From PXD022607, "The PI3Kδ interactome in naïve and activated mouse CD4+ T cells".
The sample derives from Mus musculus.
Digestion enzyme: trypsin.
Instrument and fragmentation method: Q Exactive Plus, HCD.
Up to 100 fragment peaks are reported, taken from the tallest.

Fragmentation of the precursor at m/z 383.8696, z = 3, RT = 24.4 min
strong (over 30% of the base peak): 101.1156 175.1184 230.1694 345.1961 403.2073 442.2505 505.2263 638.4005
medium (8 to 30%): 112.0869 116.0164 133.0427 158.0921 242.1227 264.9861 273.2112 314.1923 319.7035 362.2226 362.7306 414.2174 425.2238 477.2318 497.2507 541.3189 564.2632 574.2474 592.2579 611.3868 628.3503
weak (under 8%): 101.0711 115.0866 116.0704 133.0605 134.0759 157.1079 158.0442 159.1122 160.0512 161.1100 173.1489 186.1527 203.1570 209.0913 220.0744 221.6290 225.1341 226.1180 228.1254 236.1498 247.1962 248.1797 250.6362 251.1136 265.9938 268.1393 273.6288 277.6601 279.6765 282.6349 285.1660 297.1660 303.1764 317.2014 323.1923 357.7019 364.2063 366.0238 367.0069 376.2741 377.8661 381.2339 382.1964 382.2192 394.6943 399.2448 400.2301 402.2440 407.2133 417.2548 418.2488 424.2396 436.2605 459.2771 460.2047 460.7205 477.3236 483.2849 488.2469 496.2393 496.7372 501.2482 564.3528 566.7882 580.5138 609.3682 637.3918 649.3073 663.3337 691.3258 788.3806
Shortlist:
1. [TMT6plex]-DC[Carbamidomethyl]SVQRR, secure
Theoretical neutral mass: 1148.5923 Da | Intensity explained: 45% | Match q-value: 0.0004 | Measured neutral mass: 1148.587 Da
Fragment ions: 101.0711 = imm Q, 112.0869 = imm R-NH3, 133.0427 = imm C(cam), 157.1079 = y1-H2O, 158.0921 = y1-NH3, 175.1184 = y1, 221.6290 = y3-NH3^2+, 230.1694 = intact tag, 279.6765 = y4^2+, 314.1923 = y2-NH3, 317.2014 = a1, 323.1923 = y5^2+, 345.1961 = b1, 377.8661 = parent-H2O^3+, 394.6943 = y6-NH3^2+, 403.2073 = y6^2+, 442.2505 = y3-NH3, 459.2771 = y3, 477.2318 = a2, 488.2469 = b6^2+, 505.2263 = b2, 541.3189 = y4-NH3, 564.2632 = a3, 574.2474 = b3-H2O, 592.2579 = b3, 628.3503 = y5-NH3, 663.3337 = a4, 691.3258 = b4, 788.3806 = y6-NH3